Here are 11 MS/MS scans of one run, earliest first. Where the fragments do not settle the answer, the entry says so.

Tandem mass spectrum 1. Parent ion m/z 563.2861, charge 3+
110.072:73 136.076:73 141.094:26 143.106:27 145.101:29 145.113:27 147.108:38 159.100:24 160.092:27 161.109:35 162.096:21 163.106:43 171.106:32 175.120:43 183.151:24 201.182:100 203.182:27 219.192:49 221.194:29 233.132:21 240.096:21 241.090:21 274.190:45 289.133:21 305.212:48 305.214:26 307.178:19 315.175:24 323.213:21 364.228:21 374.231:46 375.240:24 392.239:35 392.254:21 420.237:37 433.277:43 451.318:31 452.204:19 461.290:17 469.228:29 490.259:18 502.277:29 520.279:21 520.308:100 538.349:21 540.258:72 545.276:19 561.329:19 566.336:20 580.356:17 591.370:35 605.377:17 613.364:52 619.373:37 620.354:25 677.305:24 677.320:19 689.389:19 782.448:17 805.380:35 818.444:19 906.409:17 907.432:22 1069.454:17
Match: (itraq8)-SQVYTQHAYMR (confidence 0.99)
Cleavages seen: 9 of 10
From protein: Proteasome subunit alpha type (Ahy_A01g004655, A0A445ANY1)
Identified fragments: y1 175.120; y3 469.228; y4 540.258; y5 677.320; y6 805.380; y7 906.409; b1 392.239; b2 520.308; b3 619.373; b4 782.448; y2-NH3 289.133; y3-NH3 452.204; a3 591.370; Imm-H 110.072; Imm-Y 136.076; tag ion 305.214

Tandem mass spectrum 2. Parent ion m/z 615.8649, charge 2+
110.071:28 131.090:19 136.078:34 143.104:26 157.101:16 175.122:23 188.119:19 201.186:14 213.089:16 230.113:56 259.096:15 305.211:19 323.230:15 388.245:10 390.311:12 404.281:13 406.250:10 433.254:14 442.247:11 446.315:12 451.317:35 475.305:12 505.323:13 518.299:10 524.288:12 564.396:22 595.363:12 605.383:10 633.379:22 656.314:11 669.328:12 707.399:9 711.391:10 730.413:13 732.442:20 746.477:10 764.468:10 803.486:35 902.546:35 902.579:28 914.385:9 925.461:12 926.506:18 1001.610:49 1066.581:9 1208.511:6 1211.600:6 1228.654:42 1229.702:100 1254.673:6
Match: (itraq8)-LSQVAVVPN (confidence 0.99)
Cleavages seen: 6 of 8
Identified fragments: y2 230.113; b2 505.323; b3 633.379; b4 732.442; b5 803.486; b6 902.546; b7 1001.610; y2-NH3 213.089; a3 605.383; tag ion 305.211

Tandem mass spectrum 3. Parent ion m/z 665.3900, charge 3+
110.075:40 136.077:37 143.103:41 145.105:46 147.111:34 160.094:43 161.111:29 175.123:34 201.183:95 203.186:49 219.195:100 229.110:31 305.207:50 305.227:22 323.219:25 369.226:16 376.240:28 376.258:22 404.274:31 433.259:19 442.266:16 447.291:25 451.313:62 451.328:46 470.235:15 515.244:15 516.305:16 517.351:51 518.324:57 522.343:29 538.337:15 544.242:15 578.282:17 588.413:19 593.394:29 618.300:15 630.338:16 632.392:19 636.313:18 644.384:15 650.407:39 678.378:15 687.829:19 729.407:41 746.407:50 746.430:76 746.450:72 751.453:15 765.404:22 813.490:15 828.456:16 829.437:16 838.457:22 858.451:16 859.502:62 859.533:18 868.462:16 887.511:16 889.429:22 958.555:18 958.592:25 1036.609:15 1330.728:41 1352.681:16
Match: (itraq8)-AAALN(deam)IVPTSTGAAK(itraq8) (confidence 0.50)
Identified fragments: y1 451.313; y3 593.394; y4 650.407; y5 751.453; y5 2+ 376.240; y8 1036.609; b2 447.291; b3 518.324; b5 746.430; b6 859.533; b7 958.592; b5-NH3 729.407; internal PTSTGA 515.244

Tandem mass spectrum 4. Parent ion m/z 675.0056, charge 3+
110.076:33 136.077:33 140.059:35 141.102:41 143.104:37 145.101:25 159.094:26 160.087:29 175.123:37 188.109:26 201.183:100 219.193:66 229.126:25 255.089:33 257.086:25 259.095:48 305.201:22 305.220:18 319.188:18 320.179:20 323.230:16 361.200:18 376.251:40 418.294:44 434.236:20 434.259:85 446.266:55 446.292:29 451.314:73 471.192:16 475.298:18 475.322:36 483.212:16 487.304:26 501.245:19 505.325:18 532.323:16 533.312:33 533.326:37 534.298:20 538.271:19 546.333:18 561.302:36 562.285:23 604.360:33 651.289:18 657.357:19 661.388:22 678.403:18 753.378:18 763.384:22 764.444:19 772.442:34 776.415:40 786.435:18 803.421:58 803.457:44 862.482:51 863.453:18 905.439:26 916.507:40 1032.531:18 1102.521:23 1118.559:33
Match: (itraq8)-EVAGN(deam)EN(deam)SLEIDSLAR (confidence 0.60) / (itraq8)-EVAGN(deam)ENSLEIDSLAR selected as M+1 (confidence 0.35)
The 1 Da shift has two readings: isotope or deamidation.
Identified fragments for the first candidate: y4 446.266; y5 561.302; y7 803.421; y8 916.507; y10 1118.559; b1 434.259; b2 533.326; b3 604.360; b4 661.388; b5 776.415; b6 905.439; y2-NH3 229.126; y6-NH3 657.357; a2 505.325

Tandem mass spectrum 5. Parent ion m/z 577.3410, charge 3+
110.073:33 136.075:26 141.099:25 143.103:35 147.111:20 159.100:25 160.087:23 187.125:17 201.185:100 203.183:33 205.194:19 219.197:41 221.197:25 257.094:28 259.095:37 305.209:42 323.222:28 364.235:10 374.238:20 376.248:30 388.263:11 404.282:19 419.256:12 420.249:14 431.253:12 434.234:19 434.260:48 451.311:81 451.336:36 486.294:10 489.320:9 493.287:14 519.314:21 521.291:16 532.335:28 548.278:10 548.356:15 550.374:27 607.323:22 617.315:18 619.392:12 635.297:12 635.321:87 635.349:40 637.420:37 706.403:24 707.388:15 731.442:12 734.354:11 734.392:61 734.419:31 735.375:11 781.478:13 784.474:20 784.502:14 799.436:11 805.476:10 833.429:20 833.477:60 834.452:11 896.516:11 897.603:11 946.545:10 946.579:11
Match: (itraq8)-ESNVVIFSVK(itraq8) (confidence 0.90)
Cleavages seen: 8 of 9
Identified fragments: y1 451.311; y3 637.420; y4 784.474; y7 2+ 548.356; b1 434.260; b2 521.291; b3 635.321; b4 734.392; b5 833.477; b6 946.545; b3-H2O 617.315; a2 493.287; a4 706.403; tag ion 305.209

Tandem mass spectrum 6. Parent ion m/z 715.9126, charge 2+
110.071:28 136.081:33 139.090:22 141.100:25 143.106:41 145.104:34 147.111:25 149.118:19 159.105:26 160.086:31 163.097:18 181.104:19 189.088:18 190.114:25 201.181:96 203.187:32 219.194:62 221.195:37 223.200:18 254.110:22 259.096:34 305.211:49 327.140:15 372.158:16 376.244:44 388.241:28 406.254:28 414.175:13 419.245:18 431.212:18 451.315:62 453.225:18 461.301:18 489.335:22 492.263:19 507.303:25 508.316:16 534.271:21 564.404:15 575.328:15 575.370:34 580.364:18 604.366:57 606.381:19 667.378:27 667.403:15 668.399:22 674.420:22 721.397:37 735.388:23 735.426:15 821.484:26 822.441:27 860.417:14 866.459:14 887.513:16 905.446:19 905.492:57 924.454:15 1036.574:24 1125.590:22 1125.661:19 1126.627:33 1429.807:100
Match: (itraq8)-AIDMMLK(itraq8) selected as M+1 (confidence 0.70)
Identified fragments: y1 451.315; y2 564.404; b1 376.244; b2 489.335; b3 604.366; b4 735.388; b5 866.459; y6-H2O 1036.574; tag ion 305.211

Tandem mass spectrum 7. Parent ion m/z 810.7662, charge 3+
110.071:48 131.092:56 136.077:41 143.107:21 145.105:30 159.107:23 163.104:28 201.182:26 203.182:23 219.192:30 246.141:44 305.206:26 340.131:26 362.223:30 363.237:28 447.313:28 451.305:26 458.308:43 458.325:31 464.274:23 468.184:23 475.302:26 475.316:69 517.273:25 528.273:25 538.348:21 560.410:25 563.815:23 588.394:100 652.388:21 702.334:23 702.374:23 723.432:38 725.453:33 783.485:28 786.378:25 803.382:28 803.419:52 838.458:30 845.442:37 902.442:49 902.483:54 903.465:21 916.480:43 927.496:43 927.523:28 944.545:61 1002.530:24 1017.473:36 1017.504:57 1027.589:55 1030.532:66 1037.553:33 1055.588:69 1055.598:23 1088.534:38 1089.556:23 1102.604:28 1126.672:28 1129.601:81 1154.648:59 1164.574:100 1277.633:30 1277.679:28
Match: (itraq8)-GLLHSDQVLFNGGSQDALVR (confidence 0.80)
Identified fragments: y4 458.308; y8 845.442; y9 902.483; b2 475.316; b3 588.394; b4 725.453; b4 2+ 363.237; b6 927.523; b7 1055.588; b8 1154.648; b7-H2O 1037.553; a3 560.410; a7 1027.589; internal HSDQ 468.184; Imm-H 110.071

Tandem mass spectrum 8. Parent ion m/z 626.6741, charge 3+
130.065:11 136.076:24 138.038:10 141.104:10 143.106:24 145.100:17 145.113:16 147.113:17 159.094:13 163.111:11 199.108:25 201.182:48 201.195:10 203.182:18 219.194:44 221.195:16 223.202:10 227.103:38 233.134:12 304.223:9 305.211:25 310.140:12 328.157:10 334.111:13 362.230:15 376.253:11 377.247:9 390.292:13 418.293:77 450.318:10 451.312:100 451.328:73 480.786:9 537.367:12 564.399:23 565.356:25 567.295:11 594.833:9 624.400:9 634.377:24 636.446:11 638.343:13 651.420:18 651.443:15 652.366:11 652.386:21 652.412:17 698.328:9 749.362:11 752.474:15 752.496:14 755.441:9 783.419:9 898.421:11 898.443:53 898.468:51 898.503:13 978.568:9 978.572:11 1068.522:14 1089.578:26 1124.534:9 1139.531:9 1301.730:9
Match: (itraq8)-LFSMDPETSIK(itraq8) selected as M+2 (confidence 0.99)
Cleavages seen: 9 of 10
Identified fragments: y1 451.312; y2 564.399; y3 651.443; y4 752.474; y6 978.572; b1 418.293; b2 565.356; b3 652.386; b4 783.419; b5 898.468; b7 1124.534; y6-H2O 2+ 480.786; b3-H2O 634.377; a1 390.292; a2 537.367; a3 624.400; a4 755.441; tag ion 305.211

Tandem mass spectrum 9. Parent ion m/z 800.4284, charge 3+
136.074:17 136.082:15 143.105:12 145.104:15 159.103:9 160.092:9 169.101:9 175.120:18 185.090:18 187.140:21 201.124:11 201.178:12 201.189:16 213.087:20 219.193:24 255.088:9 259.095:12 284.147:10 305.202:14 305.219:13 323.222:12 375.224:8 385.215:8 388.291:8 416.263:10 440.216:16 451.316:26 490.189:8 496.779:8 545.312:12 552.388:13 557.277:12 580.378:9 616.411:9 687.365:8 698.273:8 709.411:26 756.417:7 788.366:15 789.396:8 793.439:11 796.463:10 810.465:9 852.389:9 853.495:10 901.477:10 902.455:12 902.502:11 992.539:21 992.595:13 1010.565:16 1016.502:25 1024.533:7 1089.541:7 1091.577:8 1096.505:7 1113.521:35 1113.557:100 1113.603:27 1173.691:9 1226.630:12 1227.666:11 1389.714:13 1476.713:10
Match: K(itraq8)FETLSYLPDLNEEQLR (confidence 0.60) / (itraq8)-KFETLSYLPDLNEEQLR (confidence 0.35)
Too few site-determining ions to place the modification firmly.
From protein: Ribulose bisphosphate carboxylase small subunit, chloroplastic (RBCS, A0A444X9E1)
Identified fragments for the first candidate: y1 175.120; y3 416.263; y4 545.312; y7 901.477; y8 1016.502; y9 1113.557; y9 2+ 557.277; y10 1226.630; y11 1389.714; y12 1476.713; b2 580.378; b3 709.411; b4 810.465; b6 1010.565; b4-NH3 793.439; a2 552.388; internal PDLN 440.216; Imm-Y 136.074

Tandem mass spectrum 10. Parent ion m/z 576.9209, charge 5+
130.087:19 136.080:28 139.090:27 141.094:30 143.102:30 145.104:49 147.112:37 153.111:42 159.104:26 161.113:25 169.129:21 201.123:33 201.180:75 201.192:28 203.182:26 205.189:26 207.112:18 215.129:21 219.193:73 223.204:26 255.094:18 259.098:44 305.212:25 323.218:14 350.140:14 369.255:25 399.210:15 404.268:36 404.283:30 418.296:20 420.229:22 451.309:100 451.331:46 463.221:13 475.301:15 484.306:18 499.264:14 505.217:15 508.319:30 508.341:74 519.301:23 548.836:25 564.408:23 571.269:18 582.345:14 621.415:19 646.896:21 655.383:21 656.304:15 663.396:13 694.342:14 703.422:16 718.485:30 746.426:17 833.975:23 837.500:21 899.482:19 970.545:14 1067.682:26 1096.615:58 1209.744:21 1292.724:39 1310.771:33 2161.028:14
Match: (itraq8)-K(itraq8)TEEITLAGN(deam)MLSFDIGK(itraq8) (confidence 0.95)
Cleavages seen: 10 of 17
Identified fragments: y2 508.341; y3 621.415; y6 970.545; b1 2+ 369.255; b3 2+ 484.306; b4 2+ 548.836; b5 1209.744; b6 1310.771; b10 2+ 833.975; b11 2+ 899.482; b3-H2O 2+ 475.301; b6-H2O 2+ 646.896; b7-H2O 2+ 703.422; tag ion 305.212

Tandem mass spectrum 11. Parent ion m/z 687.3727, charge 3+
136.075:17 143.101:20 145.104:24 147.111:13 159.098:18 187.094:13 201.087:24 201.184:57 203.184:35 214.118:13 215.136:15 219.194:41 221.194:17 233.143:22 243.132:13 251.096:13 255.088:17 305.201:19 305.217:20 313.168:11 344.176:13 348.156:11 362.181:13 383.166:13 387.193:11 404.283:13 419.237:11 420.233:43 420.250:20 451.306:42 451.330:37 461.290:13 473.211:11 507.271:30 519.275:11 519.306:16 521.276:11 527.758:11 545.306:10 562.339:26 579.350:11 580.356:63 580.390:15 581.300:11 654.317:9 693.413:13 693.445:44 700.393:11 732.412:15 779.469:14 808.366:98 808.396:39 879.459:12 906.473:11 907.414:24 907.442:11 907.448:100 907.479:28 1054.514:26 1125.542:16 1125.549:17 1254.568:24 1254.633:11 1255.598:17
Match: (itraq8)-N(deam)SWDVFAEILEK(itraq8) (confidence 0.99)
Cleavages seen: 8 of 11
Identified fragments: y2 580.356; y3 693.445; b1 420.233; b2 507.271; b4 808.366; b5 907.448; b6 1054.514; b7 1125.549; y2-H2O 562.339; internal FAE 348.156

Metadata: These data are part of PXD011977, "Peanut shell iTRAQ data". The sample comes from Arachis hypogaea. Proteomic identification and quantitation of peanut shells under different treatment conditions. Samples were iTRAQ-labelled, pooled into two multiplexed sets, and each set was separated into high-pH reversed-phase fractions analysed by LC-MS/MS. Experimental condition: run type: fraction series; material: shell; extract: high-pH reversed-phase peptide fraction; itraq channels: mixed treatment conditions. The peptides result from digestion with trypsin. These spectra were measured on TripleTOF 5600.